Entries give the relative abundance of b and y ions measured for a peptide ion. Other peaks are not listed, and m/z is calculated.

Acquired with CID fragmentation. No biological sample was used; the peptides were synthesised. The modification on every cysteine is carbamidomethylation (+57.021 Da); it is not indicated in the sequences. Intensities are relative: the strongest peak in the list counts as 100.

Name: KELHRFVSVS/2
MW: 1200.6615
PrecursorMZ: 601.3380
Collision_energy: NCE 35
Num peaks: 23
205.118 1 y2
258.145 2 b2
292.150 1 y3
371.229 4 b3
391.219 2 y4
406.232 2 b6 2+
416.227 4 y7 2+
455.767 17 b7 2+
472.769 3 y8 2+
499.283 18 b8 2+
508.288 5 b4
537.291 9 y9 2+
538.287 1 y5
548.817 100 b9 2+
664.389 4 b5
694.388 8 y6
811.457 3 b6
831.447 11 y7
910.526 8 b7
944.531 15 y8
997.558 1 b8
1073.574 15 y9
1096.626 1 b9

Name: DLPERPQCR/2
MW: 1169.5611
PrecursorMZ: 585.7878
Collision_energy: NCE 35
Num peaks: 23
175.119 1 y1
229.118 1 b2
280.634 1 y4 2+
306.161 1 b5 2+
326.171 1 b3
335.150 1 y2
358.685 8 y5 2+
418.717 1 b7 2+
423.206 1 y6 2+
455.214 1 b4
463.208 8 y3
471.732 9 y7 2+
498.732 1 b8 2+
528.274 100 y8 2+
560.261 5 y4
611.315 1 b5
708.367 1 b6
716.362 1 y5
836.426 1 b7
845.405 1 y6
942.457 1 y7
996.457 1 b8
1055.542 1 y8

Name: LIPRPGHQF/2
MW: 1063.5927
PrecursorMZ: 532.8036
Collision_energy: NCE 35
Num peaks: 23
166.086 6 y1
227.175 8 b2
289.195 1 b5 2+
293.143 1 y5 2+
294.145 2 y2
317.705 1 b6 2+
324.228 1 b3
371.193 2 y6 2+
386.235 1 b7 2+
419.720 100 y7 2+
431.204 1 y3
450.264 24 b8 2+
476.262 2 y8 2+
480.329 4 b4
488.225 7 y4
577.382 1 b5
585.278 6 y5
634.404 1 b6
741.379 1 y6
771.462 7 b7
838.432 44 y7
899.521 2 b8
951.516 1 y8

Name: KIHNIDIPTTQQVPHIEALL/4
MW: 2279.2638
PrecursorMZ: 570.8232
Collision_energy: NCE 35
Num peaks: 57
202.796 1 b5 3+
241.138 1 b6 3+
242.186 1 b2
245.186 3 y2
247.148 1 b4 2+
278.833 1 b7 3+
303.690 1 b5 2+
311.184 1 b8 3+
316.223 1 y3
348.208 1 y6 2+
361.203 1 b6 2+
378.549 1 b10 3+
379.245 1 b3
396.734 1 y7 2+
417.745 7 b7 2+
421.235 1 b11 3+
445.266 1 y4
446.269 1 y8 2+
463.921 7 b12 3+
466.272 2 b8 2+
493.288 2 b4
496.944 16 b13 3+
510.298 13 y9 2+
516.795 2 b9 2+
529.295 2 b14 3+
558.350 6 y5
574.327 1 y10 2+
606.372 1 b5
612.676 2 b16 3+
624.851 1 y11 2+
631.349 5 b11 2+
655.690 19 b17 3+
675.375 2 y12 2+
695.378 13 b12 2+
695.409 13 y6
721.399 2 b6
723.901 7 y13 2+
744.912 11 b13 2+
780.443 1 y14 2+
792.461 14 y7
793.438 6 b14 2+
834.483 4 b7
837.957 1 y15 2+
861.968 1 b15 2+
891.530 2 y8
894.499 1 y16 2+
918.510 1 b16 2+
931.536 1 b8
951.520 1 y17 2+
983.031 2 b17 2+
1018.550 100 b18 2+
1019.588 43 y9
1032.584 1 b9
1133.631 1 b10
1261.690 1 b11
1389.749 1 b12
1488.817 1 b13

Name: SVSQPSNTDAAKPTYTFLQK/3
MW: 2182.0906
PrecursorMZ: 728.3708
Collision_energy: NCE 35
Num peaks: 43
268.166 1 y4 2+
274.140 1 b3
275.171 1 y2
388.255 1 y3
400.221 1 y6 2+
402.198 4 b4
499.251 3 b5
499.271 3 y8 2+
535.324 1 y4
563.319 1 y9 2+
586.283 1 b6
593.789 1 b12 2+
598.837 1 y10 2+
634.356 2 y11 2+
636.372 1 y5
642.315 1 b13 2+
691.869 1 y12 2+
700.326 1 b7
742.393 1 y13 2+
774.370 1 b15 2+
799.415 2 y14 2+
799.435 2 y6
801.374 1 b8
824.894 1 b16 2+
842.931 4 y15 2+
891.457 100 y16 2+
898.429 1 b17 2+
900.483 1 y7
916.401 1 b9
955.486 7 y17 2+
987.438 1 b10
997.535 4 y8
999.002 82 y18 2+
1019.000 1 b19 2+
1058.475 1 b11
1125.630 1 y9
1186.570 1 b12
1196.667 1 y10
1267.704 1 y11
1283.623 1 b13
1382.731 1 y12
1547.734 1 b15
1781.907 1 y16

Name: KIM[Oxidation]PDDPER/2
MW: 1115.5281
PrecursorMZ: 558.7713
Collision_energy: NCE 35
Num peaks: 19
175.119 4 y1
242.186 1 b2
301.154 1 b5 2+
304.162 1 y2
389.222 5 b3
401.214 100 y3
407.194 1 b7 2+
438.182 3 y7 2+
486.274 1 b4
494.724 3 y8 2+
516.241 12 y4
601.301 10 b5
631.268 1 y5
716.328 79 b6
728.321 30 y6
813.381 1 b7
875.356 12 y7
942.424 4 b8
988.440 6 y8

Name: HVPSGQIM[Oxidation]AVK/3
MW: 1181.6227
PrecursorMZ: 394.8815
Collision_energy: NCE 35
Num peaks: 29
119.071 1 b2 2+
147.113 28 y1
159.113 1 y3 2+
211.113 3 b4 2+
232.631 4 y4 2+
237.135 9 b2
239.624 5 b5 2+
246.181 12 y2
289.173 28 y5 2+
303.653 45 b6 2+
317.218 18 y3
353.202 22 y6 2+
360.195 26 b7 2+
381.713 11 y7 2+
421.219 19 b4
425.229 5 y8 2+
433.713 26 b8 2+
464.254 53 y4
469.232 43 b9 2+
478.241 31 b5
518.766 100 b10 2+
523.289 1 y10 2+
577.338 73 y5
606.299 34 b6
705.396 2 y6
719.383 2 b7
762.418 1 y7
866.419 1 b8
937.456 3 b9

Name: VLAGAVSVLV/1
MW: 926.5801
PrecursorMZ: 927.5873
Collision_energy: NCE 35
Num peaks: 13
284.197 1 b3
330.239 1 y3
341.218 1 b4
412.255 6 b5
511.324 22 b6
516.339 3 y5
587.376 1 y6
598.356 22 b7
644.398 4 y7
697.424 67 b8
715.435 6 y8
810.508 100 b9
828.519 2 y9

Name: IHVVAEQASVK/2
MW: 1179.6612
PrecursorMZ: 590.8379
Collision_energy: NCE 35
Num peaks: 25
246.181 1 y2
251.150 50 b2
260.666 1 b5 2+
325.187 1 b6 2+
331.179 1 y6 2+
333.213 7 y3
350.219 44 b3
389.216 1 b7 2+
404.250 3 y4
416.232 1 y8 2+
449.287 8 b4
468.251 1 b9 2+
520.324 7 b5
532.309 5 y5
534.296 46 y10 2+
649.367 4 b6
661.352 11 y6
732.389 27 y7
777.425 2 b7
831.457 72 y8
848.462 7 b8
930.525 100 y9
935.495 2 b9
1034.563 2 b10
1067.584 3 y10

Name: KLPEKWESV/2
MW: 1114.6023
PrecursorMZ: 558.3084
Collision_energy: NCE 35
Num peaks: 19
205.118 2 y2
242.186 14 b2
334.161 1 y3
339.239 1 b3
391.732 1 b6 2+
437.719 20 y7 2+
456.253 3 b7 2+
468.282 2 b4
494.261 8 y8 2+
499.769 5 b8 2+
520.240 2 y4
596.377 3 b5
648.335 3 y5
777.378 2 y6
782.456 1 b6
874.430 100 y7
911.499 5 b7
987.515 17 y8
998.531 1 b8